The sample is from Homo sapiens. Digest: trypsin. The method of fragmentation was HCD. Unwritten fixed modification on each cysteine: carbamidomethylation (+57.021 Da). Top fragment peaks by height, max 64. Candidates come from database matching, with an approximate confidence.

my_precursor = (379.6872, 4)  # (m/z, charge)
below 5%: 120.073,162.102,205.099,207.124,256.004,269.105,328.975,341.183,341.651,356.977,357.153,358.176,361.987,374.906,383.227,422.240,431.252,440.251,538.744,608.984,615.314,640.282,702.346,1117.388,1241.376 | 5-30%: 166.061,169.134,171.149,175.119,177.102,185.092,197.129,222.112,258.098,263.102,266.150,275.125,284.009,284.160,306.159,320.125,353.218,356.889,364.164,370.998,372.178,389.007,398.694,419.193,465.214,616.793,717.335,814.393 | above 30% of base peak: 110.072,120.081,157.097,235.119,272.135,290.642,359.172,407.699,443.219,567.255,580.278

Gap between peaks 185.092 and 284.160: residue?
Here the gap is 99.068, a match for valine (V) with its residue mass of 99.068.

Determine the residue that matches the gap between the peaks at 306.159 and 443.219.
The gap amounts to 137.060; the matching residue is histidine (H) at residue mass 137.059.

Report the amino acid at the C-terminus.
Arginine (R).

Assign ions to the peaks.
y1 at 175.119; y2 at 306.159; y3 at 443.219; y3 2+ at 222.112; y4 at 580.278; y4 2+ at 290.642; y5 at 717.335; y5 2+ at 359.172; y6 at 814.393; y6 2+ at 407.699; y6 3+ at 272.135; y7 2+ at 465.214; y8 2+ at 538.744; y9 2+ at 567.255; y10 2+ at 616.793; b2 at 185.092; b3 at 284.160; b4 at 383.227; b5 at 440.251; b7 at 702.346; b3-H2O at 266.150; b5-H2O at 422.240; a2 at 157.097; internal PV-CO at 169.134; internal GF-CO at 177.102; internal PV at 197.129; internal GF at 205.099; internal PH-CO at 207.124; internal PH at 235.119; internal FD at 263.102; internal HM at 269.105; internal HH at 275.125; internal GFD at 320.125; internal PVVG at 353.218; internal PHH at 372.178; internal VGFD at 419.193; internal PVVGFD at 615.314; internal PHHHM at 640.282; immonium H at 110.072; immonium F at 120.081

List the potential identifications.
#1 SPVVGFDPHHHMR (prob. 99%)

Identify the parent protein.
Transducin-like enhancer protein 4 (TLE4, Q04727), residues 419 to 431.

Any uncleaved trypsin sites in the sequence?
Zero missed sites.

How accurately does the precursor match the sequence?
Compared with the calculated m/z (379.6873), the error amounts to -0.3 ppm.